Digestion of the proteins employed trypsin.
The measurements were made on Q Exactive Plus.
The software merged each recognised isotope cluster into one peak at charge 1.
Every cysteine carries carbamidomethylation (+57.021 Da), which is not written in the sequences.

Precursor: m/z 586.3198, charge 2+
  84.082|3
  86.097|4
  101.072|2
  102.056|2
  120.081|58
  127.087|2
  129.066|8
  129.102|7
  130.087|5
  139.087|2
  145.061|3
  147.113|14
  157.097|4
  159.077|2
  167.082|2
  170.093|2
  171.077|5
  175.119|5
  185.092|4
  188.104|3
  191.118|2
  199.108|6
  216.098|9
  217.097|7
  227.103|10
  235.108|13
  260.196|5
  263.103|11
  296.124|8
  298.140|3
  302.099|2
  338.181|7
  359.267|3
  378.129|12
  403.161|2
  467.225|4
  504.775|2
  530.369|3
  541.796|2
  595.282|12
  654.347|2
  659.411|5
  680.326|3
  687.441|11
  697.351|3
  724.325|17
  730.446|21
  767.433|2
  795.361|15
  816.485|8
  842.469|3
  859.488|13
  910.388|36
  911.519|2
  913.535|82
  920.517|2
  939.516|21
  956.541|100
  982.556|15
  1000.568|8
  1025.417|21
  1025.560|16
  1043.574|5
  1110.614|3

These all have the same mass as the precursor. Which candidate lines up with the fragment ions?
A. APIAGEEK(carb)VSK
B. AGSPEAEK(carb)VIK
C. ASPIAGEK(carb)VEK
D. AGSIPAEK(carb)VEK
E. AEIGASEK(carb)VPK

B (AGSPEAEK(carb)VIK).

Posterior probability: 90%
Ions assigned: 84.082 [immonium K-NH3]; 86.097 [immonium L/I]; 101.072 [a2]; 102.056 [immonium E]; 129.066 [b2]; 129.102 [y1-H2O]; 130.087 [y1-NH3]; 147.113 [y1]; 188.104 [a3]; 216.098 [b3]; 260.196 [y2]; 298.140 [PEA internal]; 359.267 [y3]; 530.369 [y4]; 541.796 [y10-H2O++]; 659.411 [y5]; 697.351 [PEAEK(carb)V internal]; 730.446 [y6]; 795.361 [b8-H2O]; 842.469 [y7-NH3]; 859.488 [y7]; 939.516 [y8-NH3]; 956.541 [y8]; 1025.560 [y9-H2O]; 1043.574 [y9]